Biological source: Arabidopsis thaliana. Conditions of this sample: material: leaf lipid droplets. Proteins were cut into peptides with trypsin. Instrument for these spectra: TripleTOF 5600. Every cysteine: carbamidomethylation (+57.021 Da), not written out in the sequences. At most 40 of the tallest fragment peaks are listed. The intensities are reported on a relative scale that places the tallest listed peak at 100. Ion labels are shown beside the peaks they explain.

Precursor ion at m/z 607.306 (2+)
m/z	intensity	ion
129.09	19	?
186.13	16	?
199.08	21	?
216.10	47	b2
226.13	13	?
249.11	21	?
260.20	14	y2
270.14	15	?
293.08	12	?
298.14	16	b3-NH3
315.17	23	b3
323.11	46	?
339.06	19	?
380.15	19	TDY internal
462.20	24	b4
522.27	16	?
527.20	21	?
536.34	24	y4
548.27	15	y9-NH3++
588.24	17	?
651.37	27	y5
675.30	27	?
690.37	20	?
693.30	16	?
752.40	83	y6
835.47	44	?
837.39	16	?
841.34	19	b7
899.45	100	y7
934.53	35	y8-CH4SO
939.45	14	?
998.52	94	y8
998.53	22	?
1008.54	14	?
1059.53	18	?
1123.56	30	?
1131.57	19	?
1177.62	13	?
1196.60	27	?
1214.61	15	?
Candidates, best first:
- TNVM(ox)TDYILK (secure)
Molecular formula: C53H88N12O18S
Bond coverage: 7 of 9
Observed mass: 1212.597 Da
Order not shown by the fragments: T1-N2, L9-K10